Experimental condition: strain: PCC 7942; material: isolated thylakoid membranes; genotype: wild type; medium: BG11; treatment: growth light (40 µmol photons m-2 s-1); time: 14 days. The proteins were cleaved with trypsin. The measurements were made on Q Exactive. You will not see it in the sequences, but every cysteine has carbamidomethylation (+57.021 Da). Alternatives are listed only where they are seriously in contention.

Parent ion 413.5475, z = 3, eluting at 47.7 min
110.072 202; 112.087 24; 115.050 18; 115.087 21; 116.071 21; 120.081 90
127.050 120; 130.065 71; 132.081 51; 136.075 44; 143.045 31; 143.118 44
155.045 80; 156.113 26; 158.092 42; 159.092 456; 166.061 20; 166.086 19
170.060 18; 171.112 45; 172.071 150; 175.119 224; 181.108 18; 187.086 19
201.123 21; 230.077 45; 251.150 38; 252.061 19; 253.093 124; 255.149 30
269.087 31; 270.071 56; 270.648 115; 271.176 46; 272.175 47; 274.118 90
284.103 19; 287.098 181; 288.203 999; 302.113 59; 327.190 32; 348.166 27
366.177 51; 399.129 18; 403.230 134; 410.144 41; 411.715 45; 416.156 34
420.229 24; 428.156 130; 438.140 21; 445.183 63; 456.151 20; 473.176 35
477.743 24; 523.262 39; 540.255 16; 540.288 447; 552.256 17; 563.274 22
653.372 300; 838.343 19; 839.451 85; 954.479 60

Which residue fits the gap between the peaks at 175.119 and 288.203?
Subtraction gives 113.084, which matches the residue mass of leucine or isoleucine (L/I) (113.084).

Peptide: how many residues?
Residues: 10.

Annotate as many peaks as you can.
175.12 y1 +R, 288.20 y2 +L, 403.23 y3 +D, 540.29 y4 +H, 270.65 y4^2+, 653.37 y5 +I, 327.19 y5^2+, 839.45 y6 +W, 420.23 y6^2+, 954.48 y7 +D, 477.74 y7^2+, 563.27 y9^2+ +GN, 171.11 b2 +IG, 158.09 y1-17, 271.18 y2-17, 523.26 y4-17, 411.72 y6-17^2+, 143.12 a2, 172.07 int GN, 230.08 int ND, 251.15 int IH, 253.09 int HD, 274.12 int DW-28, 287.10 int GND, 302.11 int DW, 366.18 int IHD, 416.16 int NDW, 473.18 int GNDW, 552.26 int DWIH, 110.07 imm H, 112.09 imm R-17, 159.09 imm W

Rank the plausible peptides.
IGNDWIHDLR [99%]

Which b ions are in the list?
b2.

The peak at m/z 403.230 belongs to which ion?
mz=403.230; ion=y3; description=the last 3 residues (DLR), charge 1+